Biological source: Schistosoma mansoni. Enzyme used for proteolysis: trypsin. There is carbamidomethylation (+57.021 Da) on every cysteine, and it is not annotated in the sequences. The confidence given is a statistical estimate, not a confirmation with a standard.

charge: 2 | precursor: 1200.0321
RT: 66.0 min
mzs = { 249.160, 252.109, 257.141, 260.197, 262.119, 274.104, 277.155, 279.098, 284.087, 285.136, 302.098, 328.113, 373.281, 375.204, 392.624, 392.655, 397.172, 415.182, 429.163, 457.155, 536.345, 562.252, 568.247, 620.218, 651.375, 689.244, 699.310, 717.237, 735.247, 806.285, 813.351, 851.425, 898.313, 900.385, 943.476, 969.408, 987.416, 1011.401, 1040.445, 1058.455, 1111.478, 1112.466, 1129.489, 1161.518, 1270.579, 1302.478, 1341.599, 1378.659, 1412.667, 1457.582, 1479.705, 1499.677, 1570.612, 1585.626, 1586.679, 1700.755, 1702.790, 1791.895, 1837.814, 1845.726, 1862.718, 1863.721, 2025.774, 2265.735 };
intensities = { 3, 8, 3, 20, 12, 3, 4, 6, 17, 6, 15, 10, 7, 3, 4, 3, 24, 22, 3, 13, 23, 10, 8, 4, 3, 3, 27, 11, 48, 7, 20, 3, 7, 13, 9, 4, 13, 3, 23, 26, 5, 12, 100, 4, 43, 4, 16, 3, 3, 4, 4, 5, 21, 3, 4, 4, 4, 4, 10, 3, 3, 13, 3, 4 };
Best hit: (ac)-GDSLFHNSSAAPDDEYDYLIK (90%)
Modified residues: acetylation on the N-terminus; Chemical formula: C106H151N25O39; Theoretical neutral mass: 2398.0601 Da; Intensity explained: 80%; Bond coverage: 15 of 20; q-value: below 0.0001; Protein: Putative rab (A0A3Q0KN12); Position in protein: 2-22; Taxon: Schistosoma mansoni; Precursor neutral mass: 2398.050 Da
Ions assigned: {"b11": 1129.489, "int PDDEYD": 735.247, "y10": 1270.579, "b6": 699.310, "b10": 1058.455, "b4-H2O": 397.172, "b10-H2O": 1040.445, "y4": 536.345, "b4": 415.182, "b7": 813.351, "y2": 260.197, "b3-H2O": 284.087, "b3": 302.098, "int PDDE": 457.155, "b8": 900.385, "b17": 1863.721, "b9": 987.416, "b11-NH3": 1112.466, "y16": 1837.814, "int PDD": 328.113, "b5": 562.252, "y7": 943.476, "int HN": 252.109, "y3": 373.281, "int YD": 279.098, "int FH": 285.136, "y13": 1499.677, "b11-H2O": 1111.478, "b9-H2O": 969.408, "int YL": 277.155, "int PDDEY": 620.218, "y15": 1700.755, "y5": 651.375, "int YL-CO": 249.160, "b15": 1585.626, "b17-H2O": 1845.726, "y12": 1412.667, "int FH-CO": 257.141, "a3": 274.104}